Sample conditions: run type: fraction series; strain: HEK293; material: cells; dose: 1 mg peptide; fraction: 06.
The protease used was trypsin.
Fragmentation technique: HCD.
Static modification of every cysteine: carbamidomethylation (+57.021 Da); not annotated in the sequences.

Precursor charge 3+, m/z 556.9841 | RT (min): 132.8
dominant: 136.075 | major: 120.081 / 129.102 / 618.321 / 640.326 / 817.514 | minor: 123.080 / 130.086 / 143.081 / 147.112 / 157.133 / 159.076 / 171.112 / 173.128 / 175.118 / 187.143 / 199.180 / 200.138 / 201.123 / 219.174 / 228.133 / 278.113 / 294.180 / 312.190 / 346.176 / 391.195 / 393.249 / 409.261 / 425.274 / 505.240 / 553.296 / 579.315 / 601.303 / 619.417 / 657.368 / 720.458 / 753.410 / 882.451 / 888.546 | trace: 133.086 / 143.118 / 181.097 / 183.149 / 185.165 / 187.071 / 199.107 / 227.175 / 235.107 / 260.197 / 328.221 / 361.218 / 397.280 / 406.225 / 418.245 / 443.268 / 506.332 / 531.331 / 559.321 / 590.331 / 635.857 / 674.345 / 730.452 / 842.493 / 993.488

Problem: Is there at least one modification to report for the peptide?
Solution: No, nothing to report.

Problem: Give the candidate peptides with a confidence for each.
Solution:
1) YNINIYAPTLLVFK	confident, 99%

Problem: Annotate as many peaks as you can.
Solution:
mz,ion
147.112,y1
294.180,y2
393.249,y3
506.332,y4
619.417,y5
720.458,y6
817.514,y7
409.261,y7^2
888.546,y8
278.113,b2
391.195,b3
505.240,b4
618.321,b5
129.102,y1-18
130.086,y1-17
601.303,b5-17
590.331,a5
171.112,internal PT-28
181.097,internal PT-18
199.107,internal PT
199.180,internal LL-28
200.138,internal NI-28
227.175,internal LL
228.133,internal NI
235.107,internal YA
312.190,internal PTL
328.221,internal TLL
425.274,internal PTLL
120.081,imm(F)
136.075,imm(Y)